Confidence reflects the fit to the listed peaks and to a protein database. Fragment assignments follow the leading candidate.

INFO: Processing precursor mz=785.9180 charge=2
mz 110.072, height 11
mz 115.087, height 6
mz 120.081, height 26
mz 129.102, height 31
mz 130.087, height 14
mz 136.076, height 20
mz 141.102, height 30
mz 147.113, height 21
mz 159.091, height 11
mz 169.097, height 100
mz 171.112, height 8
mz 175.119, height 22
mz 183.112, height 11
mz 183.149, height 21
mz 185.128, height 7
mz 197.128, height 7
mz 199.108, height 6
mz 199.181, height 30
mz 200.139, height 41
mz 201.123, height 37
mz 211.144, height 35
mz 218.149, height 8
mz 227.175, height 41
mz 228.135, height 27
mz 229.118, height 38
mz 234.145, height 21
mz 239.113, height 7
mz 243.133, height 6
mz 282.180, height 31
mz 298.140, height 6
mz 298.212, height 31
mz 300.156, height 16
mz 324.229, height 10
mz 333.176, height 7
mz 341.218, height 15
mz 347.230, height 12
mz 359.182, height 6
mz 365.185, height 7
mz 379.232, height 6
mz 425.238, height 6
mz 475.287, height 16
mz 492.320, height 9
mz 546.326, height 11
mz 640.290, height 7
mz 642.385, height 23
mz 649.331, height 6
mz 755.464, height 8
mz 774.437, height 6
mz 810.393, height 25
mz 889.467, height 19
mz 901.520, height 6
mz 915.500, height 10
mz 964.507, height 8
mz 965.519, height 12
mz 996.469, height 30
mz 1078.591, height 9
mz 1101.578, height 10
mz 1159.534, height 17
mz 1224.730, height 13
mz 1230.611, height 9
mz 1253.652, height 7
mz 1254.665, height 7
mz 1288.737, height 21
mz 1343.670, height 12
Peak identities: 129.10: y(1)-H2O, 130.09: y(1)-NH3, 147.11: y(1), 159.09: imm(W), 200.14: a(2), 201.12: y(2)-NH3, 218.15: y(2), 228.14: b(2), 300.16: internal-IDA, 333.18: y(3), 341.22: b(3), 425.24: internal-PVID, 642.39: y(6), 755.46: y(7), 915.50: y(8), 1101.58: y(9), 1230.61: y(10)
Likeliest peptide: NLLEWC(cam)LPVIDAK
Probability: 0.99
Competing matches: n/a
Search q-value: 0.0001
Protein: Coatomer subunit delta (ARCN1, A0A674H9M6)
Position in protein: 431-443
Neutral mass: 1569.821 Da

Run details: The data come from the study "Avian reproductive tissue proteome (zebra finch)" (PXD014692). The sample material stems from Taeniopygia guttata. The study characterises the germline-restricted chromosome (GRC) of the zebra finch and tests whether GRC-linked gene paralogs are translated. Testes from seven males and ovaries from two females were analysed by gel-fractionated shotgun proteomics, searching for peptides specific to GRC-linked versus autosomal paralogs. Conditions of this sample: run type: fraction series; extract: RIPA buffer protein extract, SDS-PAGE in-gel tryptic digest. Peptides were produced with trypsin as the protease. How were the spectra acquired? On Q Exactive, using HCD.